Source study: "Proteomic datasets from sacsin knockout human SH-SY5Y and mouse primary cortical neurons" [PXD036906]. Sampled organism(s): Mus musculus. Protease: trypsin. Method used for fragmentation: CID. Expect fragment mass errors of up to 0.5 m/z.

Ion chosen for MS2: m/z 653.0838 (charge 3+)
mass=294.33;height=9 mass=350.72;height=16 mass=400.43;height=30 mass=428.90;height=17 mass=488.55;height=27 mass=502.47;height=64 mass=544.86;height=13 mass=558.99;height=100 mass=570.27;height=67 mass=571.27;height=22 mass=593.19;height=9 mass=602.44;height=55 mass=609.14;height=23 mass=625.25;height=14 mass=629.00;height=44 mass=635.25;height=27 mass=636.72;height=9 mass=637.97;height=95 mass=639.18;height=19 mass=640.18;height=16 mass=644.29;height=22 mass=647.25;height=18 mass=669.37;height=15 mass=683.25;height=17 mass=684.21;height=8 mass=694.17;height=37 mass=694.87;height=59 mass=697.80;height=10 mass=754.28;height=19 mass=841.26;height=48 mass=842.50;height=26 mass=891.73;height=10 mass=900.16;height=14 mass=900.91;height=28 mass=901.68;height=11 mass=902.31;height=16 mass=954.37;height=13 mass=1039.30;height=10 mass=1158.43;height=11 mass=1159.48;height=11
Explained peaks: b1(2+) at 294.33 | b2(2+) at 350.72 | b3(2+) at 400.43 | b4(2+) at 428.90 | b5(2+) at 502.47 | b6(2+) at 558.99 | y5 at 570.27 | y5+i at 571.27 | b7(2+) at 602.44 | y12(2+) or b8-H2O(2+) at 629.00 | b8(2+) at 637.97 | parent-H2O(3+) at 647.25 | y6 at 683.25 | y6+i at 684.21 | b9(2+) at 694.87 | y7 at 754.28 | y8 at 841.26 | b13(2+) at 891.73 | y9 at 954.37 | y11 at 1158.43
Top candidate: [TMT6plex]-K[TMT6plex]LVGFISAIPANIR, confident
Mods: a TMT 6/10/11-plex tag on the N-terminus and a TMT 6/10/11-plex tag on K1; Chemical formula: C86[13C]8H159N21[15N]2O21; Theoretical neutral mass: 1956.2290 Da; Share of listed intensity explained: 67%; Bond coverage: 10 of 13; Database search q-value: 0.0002; Taxon: Mus musculus; Measured neutral mass: 1956.230 Da; Residues the ladder does not order: P10-I13